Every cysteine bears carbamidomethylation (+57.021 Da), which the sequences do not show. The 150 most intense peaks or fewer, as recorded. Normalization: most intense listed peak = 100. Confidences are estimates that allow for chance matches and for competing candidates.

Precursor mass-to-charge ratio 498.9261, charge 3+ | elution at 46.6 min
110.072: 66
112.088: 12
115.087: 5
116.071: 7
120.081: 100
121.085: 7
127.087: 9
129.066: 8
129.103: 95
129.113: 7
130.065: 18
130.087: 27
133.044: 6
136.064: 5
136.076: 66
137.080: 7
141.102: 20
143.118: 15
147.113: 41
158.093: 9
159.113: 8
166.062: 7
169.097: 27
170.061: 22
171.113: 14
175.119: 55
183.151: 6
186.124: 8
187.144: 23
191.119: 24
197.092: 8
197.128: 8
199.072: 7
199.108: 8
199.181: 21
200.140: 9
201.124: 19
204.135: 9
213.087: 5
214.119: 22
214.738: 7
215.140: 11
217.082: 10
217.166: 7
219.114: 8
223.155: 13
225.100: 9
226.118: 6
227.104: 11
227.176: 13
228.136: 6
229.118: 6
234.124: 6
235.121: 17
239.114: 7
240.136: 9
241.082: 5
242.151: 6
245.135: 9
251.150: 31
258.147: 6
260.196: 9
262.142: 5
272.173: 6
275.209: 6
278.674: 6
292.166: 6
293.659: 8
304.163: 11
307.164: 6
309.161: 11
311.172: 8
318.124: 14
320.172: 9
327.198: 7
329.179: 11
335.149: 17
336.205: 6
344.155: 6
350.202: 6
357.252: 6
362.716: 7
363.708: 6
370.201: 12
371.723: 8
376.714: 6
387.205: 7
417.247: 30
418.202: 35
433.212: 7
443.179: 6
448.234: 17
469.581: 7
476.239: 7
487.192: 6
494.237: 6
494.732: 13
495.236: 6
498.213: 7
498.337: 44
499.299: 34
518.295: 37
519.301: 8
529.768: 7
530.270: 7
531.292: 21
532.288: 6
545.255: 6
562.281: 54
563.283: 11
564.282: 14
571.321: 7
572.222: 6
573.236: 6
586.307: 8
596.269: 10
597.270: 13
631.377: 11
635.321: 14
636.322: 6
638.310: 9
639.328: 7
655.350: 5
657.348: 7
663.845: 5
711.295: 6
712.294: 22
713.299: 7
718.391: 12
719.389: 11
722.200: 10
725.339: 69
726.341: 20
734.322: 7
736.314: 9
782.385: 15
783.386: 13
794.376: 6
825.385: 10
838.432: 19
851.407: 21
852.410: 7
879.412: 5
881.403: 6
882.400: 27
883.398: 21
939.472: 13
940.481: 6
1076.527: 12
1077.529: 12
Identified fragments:
175.12: y1 +R
335.15: y2 +C
448.23: y3 +I
562.28: y4 +N
725.34: y5 +Y
838.43: y6 +L
939.47: y7 +T
1076.53: y8 +H
663.85: y10++ +HL
169.10: b2 +AP
657.35: b6
329.18: b6++
158.09: y1-NH3
318.12: y2-NH3
545.26: y4-NH3
529.77: y8-H2O++
586.31: y9-H2O++
639.33: b6-H2O
320.17: b6-H2O++
376.71: b7-H2O++
141.10: a2
110.07: immonium H
112.09: immonium R-NH3
129.11: immonium R
133.04: immonium C(cam)
136.08: immonium Y
137.08: immonium Y isotope
530.27: y8-H2O++ isotope
563.28: y4 isotope
726.34: y5 isotope
940.48: y7 isotope
1077.53: y8 isotope
Proposed peptide: APHLHTLYNICR [confident, 99%]
PTMs: only the fixed ones; Molecular formula: C66H103N21O17S; Explained intensity: 29%; Bonds covered: 9 of 11; From protein: Cyclin-G-associated kinase (GAK, O14976); Protein positions: 479-490; Species: Homo sapiens; Measured neutral mass: 1493.756 Da; Residues whose order the peaks leave open: A1-P2, H3-L4

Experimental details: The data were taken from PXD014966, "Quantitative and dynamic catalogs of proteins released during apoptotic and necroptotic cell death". The biological source of the sample is Homo sapiens. Sample details: time: 7 h; method: label-free. Protein cleavage by trypsin. Fragmentation | HCD.